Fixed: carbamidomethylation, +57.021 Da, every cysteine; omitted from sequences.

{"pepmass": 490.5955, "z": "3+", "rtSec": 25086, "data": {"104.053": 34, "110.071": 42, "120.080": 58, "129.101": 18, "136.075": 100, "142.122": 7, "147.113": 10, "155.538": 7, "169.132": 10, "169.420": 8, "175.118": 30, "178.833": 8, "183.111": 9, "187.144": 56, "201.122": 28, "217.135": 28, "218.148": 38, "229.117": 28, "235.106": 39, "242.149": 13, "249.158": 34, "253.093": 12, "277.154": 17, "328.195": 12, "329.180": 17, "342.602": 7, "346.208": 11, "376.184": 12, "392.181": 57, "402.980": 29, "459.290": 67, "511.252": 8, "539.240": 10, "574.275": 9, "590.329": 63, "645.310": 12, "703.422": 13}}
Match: YLDFLDIMLQAK
Chance of being right: 99%
Backbone bonds with an ion: 9 of 11
From protein: Cytochrome P450 (TRIADDRAFT_33160, B3SCC6)
Measured neutral mass: 1468.765 Da
Residues whose order the peaks leave open: Y1-L2, L5-D6
Matched peaks:
mz,ion
104.05,imm(M)
120.08,imm(F)
129.10,y1-H2O
136.08,imm(Y)
147.11,y1
201.12,y2-NH3
218.15,y2
229.12,internal LD
242.15,internal LQ
249.16,a2
277.15,b2
328.20,y3-H2O
329.18,y3-NH3
346.21,y3
376.18,internal LDF
392.18,b3
459.29,y4
511.25,a4
539.24,b4
590.33,y5
703.42,y6

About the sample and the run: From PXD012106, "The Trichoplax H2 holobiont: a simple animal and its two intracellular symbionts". In terms of species, the sample is from Trichoplax sp. H2. Experimental condition: material: whole animals. Proteolytic enzyme: trypsin. Measured on Q Exactive (HCD).